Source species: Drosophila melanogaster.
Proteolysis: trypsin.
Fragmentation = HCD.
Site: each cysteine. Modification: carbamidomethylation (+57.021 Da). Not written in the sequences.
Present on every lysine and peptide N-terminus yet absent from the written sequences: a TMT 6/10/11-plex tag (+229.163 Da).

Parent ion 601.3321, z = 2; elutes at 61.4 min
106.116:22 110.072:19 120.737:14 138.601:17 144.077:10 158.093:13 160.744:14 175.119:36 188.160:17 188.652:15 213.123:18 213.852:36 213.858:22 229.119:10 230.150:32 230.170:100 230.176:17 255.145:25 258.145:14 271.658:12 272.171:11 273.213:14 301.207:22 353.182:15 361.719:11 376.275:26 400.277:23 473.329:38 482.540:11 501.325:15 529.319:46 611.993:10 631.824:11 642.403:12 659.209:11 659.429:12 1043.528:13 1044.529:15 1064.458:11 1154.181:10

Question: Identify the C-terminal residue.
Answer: It is arginine (R).

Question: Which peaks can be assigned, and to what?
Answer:
* 158.093 = y1-NH3
* 175.119 = y1
* 230.170 = tag ion
* 255.145 = y2-NH3
* 272.171 = y2
* 273.213 = a1
* 301.207 = b1
* 400.277 = b2
* 501.325 = a3
* 529.319 = b3
* 642.403 = b4

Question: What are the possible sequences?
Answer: AVELQCPR - almost certain, 98%